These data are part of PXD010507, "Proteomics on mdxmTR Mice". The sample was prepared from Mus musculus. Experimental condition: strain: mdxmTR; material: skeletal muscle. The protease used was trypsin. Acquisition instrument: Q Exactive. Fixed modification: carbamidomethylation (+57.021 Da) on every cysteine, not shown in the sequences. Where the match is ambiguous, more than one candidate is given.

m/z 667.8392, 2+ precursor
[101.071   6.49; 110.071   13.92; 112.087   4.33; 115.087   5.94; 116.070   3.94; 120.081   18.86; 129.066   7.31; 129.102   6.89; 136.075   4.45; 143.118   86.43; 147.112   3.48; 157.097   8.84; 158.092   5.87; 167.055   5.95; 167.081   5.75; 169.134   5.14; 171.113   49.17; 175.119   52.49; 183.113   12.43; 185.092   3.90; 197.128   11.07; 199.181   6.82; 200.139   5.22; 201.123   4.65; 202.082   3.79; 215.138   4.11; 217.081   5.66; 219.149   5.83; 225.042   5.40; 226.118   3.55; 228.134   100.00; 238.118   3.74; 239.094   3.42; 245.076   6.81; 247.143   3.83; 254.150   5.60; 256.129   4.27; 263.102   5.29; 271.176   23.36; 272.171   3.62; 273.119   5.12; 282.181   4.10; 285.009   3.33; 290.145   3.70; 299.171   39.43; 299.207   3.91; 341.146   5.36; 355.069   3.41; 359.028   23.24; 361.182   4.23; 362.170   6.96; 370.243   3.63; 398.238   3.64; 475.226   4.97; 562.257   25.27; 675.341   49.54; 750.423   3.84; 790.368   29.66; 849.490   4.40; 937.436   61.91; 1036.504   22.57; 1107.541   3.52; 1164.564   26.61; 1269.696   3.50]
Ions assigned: 175.119 y(1) +R, 290.145 y(2) +D, 361.182 y(3) +A, 475.226 y(4) +N, 562.257 y(5) +S, 675.341 y(6) +I, 790.368 y(7) +D, 937.436 y(8) +F, 1036.504 y(9) +V, 1107.541 y(10) +A, 1164.564 y(11) +G, 171.113 b(2) +AV, 228.134 b(3) +G, 299.171 b(4) +A, 398.238 b(5) +V, 158.092 y(1)-NH3, 273.119 y(2)-NH3, 143.118 a(2), 200.139 a(3), 271.176 a(4), 370.243 a(5), 101.071 internal-GA-CO, 129.066 internal-GA, 129.102 internal-VG-CO, 157.097 internal-VG, 183.113 internal-IS-H2O, 201.123 internal-IS, 202.082 internal-SN, 219.149 internal-VF-CO, 247.143 internal-VF, 263.102 internal-FD, 362.170 internal-VFD, 112.087 Imm-R-NH3, 120.081 Imm-F
Top candidate: AVGAVFDISNADR
Confidence: high, 99%
Elemental formula: C57H91N17O20
Calculated monoisotopic mass: 1333.6626 Da
Mass error: +0.9 ppm
From protein: Creatine kinase M-type (Ckm, P07310)
Position in protein: 329-341
Neutral mass: 1333.664 Da
Specificity: one end was not made by the enzyme
Stretches of unproven order: A1-V2